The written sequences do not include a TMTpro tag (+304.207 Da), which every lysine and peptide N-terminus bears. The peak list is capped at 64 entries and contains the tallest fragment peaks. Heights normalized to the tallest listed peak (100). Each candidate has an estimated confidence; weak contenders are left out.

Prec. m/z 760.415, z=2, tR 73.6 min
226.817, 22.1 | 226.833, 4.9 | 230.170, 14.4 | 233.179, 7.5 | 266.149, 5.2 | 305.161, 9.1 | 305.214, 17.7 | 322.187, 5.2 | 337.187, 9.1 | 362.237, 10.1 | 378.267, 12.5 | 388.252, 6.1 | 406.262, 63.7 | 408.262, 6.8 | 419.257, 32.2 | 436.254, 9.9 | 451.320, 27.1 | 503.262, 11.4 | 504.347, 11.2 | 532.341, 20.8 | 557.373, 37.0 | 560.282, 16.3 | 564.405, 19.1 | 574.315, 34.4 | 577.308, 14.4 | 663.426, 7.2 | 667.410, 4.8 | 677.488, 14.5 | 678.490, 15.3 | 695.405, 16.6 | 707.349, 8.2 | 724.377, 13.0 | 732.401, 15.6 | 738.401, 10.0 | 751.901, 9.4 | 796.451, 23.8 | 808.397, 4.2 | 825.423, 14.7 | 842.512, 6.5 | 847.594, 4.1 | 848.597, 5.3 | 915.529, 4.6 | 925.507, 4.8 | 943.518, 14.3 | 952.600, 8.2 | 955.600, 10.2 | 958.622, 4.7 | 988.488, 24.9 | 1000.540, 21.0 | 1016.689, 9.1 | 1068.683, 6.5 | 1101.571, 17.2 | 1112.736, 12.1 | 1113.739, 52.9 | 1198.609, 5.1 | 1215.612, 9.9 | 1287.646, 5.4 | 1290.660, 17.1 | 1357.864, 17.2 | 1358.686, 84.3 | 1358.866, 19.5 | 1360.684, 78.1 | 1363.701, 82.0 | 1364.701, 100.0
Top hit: NIYTFGPTFR, 99%
Calculated monoisotopic mass: 1518.8156 Da | Share of listed intensity explained: 26% | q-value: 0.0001 | Species: Bdellovibrio bacteriovorus
Peak annotations:
419.257 b1
988.488 y8
796.451 b4
1000.540 b6
532.341 b2
305.214 whole tag
1101.571 y9
695.405 b3
560.282 y5-NH3
825.423 y7
577.308 y5
943.518 b5
724.377 y6
503.262 y4-NH3
504.347 a2
751.901 precursor-NH3++
305.161 y2-NH3
707.349 y6-NH3
322.187 y2
925.507 b5-H2O
667.410 a3
915.529 a5
808.397 y7-NH3

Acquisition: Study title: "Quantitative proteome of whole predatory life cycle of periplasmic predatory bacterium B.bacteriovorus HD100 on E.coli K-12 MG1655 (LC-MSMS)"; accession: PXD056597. organism=Bdellovibrio bacteriovorus HD100. Sample conditions: strain: HD100 and K-12 MG1655; material: cell pellet; genotype: wild type; medium: Ca/HEPES buffer. The protease used was trypsin. Instrument of acquisition: Orbitrap Fusion Lumos.